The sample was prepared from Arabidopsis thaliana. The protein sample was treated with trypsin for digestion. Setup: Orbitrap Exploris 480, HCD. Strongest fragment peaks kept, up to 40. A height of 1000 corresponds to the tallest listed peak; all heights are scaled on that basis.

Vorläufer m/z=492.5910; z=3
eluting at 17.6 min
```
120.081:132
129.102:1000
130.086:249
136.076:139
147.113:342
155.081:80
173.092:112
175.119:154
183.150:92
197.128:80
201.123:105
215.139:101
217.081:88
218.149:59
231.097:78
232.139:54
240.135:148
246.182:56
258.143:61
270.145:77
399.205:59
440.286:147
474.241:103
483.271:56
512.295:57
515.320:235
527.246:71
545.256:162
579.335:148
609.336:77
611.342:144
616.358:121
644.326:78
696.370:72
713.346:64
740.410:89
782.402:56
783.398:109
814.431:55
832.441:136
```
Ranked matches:
1. KADTEVSETPTAVK - 90%
Elemental formula: C62H106N16O25; Theoretical neutral mass: 1474.7515 Da; Share of listed intensity explained: 50%; Backbone bonds with an ion: 5 of 13; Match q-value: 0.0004; Measured neutral mass: 1474.751 Da; Order not fixed by the main ion series: K1-E5, S7-T9, P10-A12
What each peak is: {"129.102": "y1-H2O", "130.086": "y1-NH3", "147.113": "y1", "201.123": "y4-NH3²⁺", "246.182": "y2", "270.145": "int. PTA", "515.320": "y5", "527.246": "b5-H2O", "545.256": "b5", "644.326": "b6", "713.346": "b7-H2O", "814.431": "y8-H2O", "832.441": "y8"}